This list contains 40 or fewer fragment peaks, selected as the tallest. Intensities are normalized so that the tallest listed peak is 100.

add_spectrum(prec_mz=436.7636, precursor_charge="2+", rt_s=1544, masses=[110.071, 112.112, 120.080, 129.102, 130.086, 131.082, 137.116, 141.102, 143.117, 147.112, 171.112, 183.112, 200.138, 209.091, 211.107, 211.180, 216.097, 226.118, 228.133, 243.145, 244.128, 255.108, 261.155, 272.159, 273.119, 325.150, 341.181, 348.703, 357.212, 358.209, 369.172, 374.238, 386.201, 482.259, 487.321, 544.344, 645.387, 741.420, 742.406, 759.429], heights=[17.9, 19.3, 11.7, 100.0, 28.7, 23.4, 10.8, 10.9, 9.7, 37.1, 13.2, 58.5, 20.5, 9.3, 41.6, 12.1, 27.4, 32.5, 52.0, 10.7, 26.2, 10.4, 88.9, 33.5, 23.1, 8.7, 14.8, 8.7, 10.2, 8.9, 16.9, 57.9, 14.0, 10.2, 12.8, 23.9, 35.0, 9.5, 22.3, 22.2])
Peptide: LNTGILNK (almost certain)
Mods: none
Elemental formula: C38H69N11O12
Calculated monoisotopic mass: 871.5127 Da
Error: -0.1 ppm
Explained intensity: 76%
Cleavages seen: 7 of 7
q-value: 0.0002
Protein's organism: Homo sapiens
Stretches of unproven order: none
Fragment annotation: 129.102 [y1-H2O] | 130.086 [y1-NH3] | 143.117 [internal GI-CO] | 147.112 [y1] | 171.112 [internal GI] | 200.138 [a2] | 211.107 [b2-NH3] | 216.097 [internal NT] | 228.133 [b2] | 243.145 [y2-H2O] | 244.128 [y2-NH3] | 255.108 [internal NTG-H2O] | 261.155 [y2] | 272.159 [internal TGI] | 273.119 [internal NTG] | 357.212 [y3-NH3] | 358.209 [a4] | 369.172 [b4-NH3] | 374.238 [y3] | 386.201 [b4] | 482.259 [b5-NH3] | 487.321 [y4] | 544.344 [y5] | 645.387 [y6] | 741.420 [y7-H2O] | 742.406 [y7-NH3] | 759.429 [y7]

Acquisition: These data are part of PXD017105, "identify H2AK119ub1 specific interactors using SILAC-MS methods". Source organism: Homo sapiens. The sample: strain: HEK293T; material: nuclear extract pull-down; extract: mononucleosome pull-down, in-gel digest; bait: H2AK119ub1 mononucleosome and unmodified H2A mononucleosome mixed. Digestion protease: trypsin. The mass spectrometer used was Q Exactive, with HCD as the fragmentation method.